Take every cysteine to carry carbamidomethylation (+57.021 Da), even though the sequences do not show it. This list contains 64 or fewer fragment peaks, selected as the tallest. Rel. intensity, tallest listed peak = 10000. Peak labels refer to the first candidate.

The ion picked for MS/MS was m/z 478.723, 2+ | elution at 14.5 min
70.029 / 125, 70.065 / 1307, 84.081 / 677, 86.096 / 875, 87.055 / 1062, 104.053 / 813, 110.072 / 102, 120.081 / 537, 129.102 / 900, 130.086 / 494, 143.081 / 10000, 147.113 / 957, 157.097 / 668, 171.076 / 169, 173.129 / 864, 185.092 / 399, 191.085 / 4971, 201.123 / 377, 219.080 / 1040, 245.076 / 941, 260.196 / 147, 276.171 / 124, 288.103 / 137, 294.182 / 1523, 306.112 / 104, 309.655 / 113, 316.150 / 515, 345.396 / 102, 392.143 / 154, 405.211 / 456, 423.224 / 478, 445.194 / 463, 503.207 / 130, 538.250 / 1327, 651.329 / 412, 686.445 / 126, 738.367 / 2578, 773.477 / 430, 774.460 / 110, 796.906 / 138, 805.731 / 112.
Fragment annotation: 84.081 = Imm-K-NH3, 86.096 = Imm-L/I, 104.053 = Imm-M, 120.081 = Imm-F, 129.102 = y1-H2O+, 130.086 = y1-NH3+, 147.113 = y1+, 173.129 = int(SI-CO), 191.085 = a2+, 201.123 = int(SI), 219.080 = b2+, 245.076 = int(DE), 276.171 = y2-H2O+, 288.103 = b3-H2O+, 294.182 = y2+, 306.112 = b3+, 316.150 = int(SID), 392.143 = int(DEF), 405.211 = y3-H2O+, 423.224 = y3+, 445.194 = int(SIDE), 538.250 = y4+, 651.329 = y5+, 738.367 = y6+
Top hit: SMSIDEFK (0.99)
Modified residues: none; Molecular formula: C41H65N9O15S; Calculated monoisotopic mass: 955.4321 Da; Cleavages seen: 6 of 7; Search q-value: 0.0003; Observed mass: 955.431 Da

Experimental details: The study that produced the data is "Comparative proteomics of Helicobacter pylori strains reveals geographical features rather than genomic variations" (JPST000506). Sample details: organism: Helicobacter pylori. Proteins were digested with trypsin.